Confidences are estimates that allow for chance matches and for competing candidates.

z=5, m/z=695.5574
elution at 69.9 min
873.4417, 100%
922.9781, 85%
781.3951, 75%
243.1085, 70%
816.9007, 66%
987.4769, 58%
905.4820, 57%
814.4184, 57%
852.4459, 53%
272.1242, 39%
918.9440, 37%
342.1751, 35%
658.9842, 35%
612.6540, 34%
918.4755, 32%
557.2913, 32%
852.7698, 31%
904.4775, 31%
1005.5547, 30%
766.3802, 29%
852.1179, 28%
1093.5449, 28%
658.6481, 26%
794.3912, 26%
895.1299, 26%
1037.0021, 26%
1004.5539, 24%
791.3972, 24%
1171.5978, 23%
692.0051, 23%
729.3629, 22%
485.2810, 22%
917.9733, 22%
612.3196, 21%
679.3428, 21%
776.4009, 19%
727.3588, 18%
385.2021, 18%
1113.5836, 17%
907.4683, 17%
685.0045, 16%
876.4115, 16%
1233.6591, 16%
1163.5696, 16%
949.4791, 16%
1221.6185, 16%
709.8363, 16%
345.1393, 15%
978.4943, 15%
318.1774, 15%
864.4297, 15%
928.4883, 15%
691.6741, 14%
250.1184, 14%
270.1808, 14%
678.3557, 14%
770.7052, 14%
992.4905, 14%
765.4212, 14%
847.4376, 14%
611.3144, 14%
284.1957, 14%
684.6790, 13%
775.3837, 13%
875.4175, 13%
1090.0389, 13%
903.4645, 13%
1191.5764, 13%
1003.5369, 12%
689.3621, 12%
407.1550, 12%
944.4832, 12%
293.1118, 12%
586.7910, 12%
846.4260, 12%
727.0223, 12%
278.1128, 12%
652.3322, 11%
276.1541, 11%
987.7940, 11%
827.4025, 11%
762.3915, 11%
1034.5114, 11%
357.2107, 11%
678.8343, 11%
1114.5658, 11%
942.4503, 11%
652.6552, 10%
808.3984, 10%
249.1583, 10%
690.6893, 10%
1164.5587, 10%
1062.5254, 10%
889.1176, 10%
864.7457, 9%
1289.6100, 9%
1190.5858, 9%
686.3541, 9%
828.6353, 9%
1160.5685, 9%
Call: VALTENYELVGVIVHSGQAHAGHYYSFIKDR
Confidence: 99%
Mods: none
Precursor mass error: -0.6 ppm
Backbone bonds with an ion: 15 of 30
Source protein: Ubiquitin carboxyl-terminal hydrolase 24 (USP24, Q9UPU5)
Protein's organism: Homo sapiens
Fragment ions: 765.4212 y6 | 928.4883 y7 | 678.8343 y11(2+) | 875.4175 y15(2+) | 918.9440 y16(2+) | 987.4769 y17(2+) | 658.6481 y17(3+) | 1037.0021 y18(2+) | 691.6741 y18(3+) | 1093.5449 y19(2+) | 729.3629 y19(3+) | 762.3915 y20(3+) | 1171.5978 y21(2+) | 781.3951 y21(3+) | 814.4184 y22(3+) | 852.1179 y23(3+) | 895.1299 y24(3+) | 949.4791 y25(3+) | 284.1957 b3 | 791.3972 b7 | 611.3144 b6-17 | 1114.5658 b10-18 | 270.1808 internal LVG | 345.1393 internal TEN | 357.2107 internal IKD | 407.1550 internal ENY | 658.9842 y17(3+) M+1 | 692.0051 y18(3+) M+1 | 852.4459 y23(3+) M+1

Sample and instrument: Sample from Homo sapiens. Recorded for this sample: strain: HEK293; material: cell lysate; extract: GFP-Trap affinity pull-down. Digestion protease: trypsin. Precursors were fragmented using HCD; instrument: Q Exactive HF-X.